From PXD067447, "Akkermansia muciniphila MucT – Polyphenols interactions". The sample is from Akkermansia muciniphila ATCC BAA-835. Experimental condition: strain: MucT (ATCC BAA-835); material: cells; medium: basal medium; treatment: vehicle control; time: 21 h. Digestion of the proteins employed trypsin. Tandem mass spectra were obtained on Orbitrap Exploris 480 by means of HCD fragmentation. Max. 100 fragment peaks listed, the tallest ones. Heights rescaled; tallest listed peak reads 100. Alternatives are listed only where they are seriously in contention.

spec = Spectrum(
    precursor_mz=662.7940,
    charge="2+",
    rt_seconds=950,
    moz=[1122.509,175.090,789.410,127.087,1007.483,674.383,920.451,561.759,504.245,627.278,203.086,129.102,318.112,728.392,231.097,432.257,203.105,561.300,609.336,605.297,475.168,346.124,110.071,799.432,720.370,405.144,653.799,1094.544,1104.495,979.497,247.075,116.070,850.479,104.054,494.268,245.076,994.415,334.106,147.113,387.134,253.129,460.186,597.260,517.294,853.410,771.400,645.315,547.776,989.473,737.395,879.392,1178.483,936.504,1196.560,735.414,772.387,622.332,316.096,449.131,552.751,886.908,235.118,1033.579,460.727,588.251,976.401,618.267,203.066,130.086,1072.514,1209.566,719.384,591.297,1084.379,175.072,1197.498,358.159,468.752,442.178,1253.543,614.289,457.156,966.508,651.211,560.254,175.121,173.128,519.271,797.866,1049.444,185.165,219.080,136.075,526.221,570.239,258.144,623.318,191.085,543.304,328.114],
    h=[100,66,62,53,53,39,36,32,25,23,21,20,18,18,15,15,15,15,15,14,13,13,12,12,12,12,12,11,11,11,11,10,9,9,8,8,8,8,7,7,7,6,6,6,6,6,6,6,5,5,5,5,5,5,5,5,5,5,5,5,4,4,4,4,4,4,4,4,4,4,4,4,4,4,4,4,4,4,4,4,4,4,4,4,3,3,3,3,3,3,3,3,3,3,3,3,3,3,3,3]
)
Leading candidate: AMDSMDLEREK [90%]
Modified residues: none | Theoretical neutral mass: 1323.5799 Da | Error: -4.9 ppm | Bonds covered: 10 of 10 | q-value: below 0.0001 | From protein: Large ribosomal subunit assembly factor BipA (bipA, B2UQ24) | Observed mass: 1323.573 Da
Peak annotations:
104.054: imm. M
129.102: y(1)-H2O
130.086: y(1)-NH3
147.113: y(1)
175.072: int(DS-CO)
175.090: a(2)
191.085: int(SM-CO)
203.066: int(DS)
203.086: b(2)
219.080: int(SM)
247.075: int(MD)
258.144: y(2)-H2O
316.096: int(MDS-H2O)
318.112: b(3)
334.106: int(MDS)
358.159: int(DLE)
387.134: b(4)-H2O
405.144: b(4)
432.257: y(3)
449.131: int(DSMD)
460.727: y(7)^2
504.245: y(8)^2
552.751: y(9)-H2O^2
561.300: y(4)
561.759: y(9)^2
627.278: y(10)^2
651.211: b(6)
674.383: y(5)
771.400: y(6)-H2O
772.387: y(6)-NH3
789.410: y(6)
920.451: y(7)
989.473: y(8)-H2O
1007.483: y(8)
1049.444: b(9)
1104.495: y(9)-H2O
1122.509: y(9)
1178.483: b(10)
1253.543: y(10)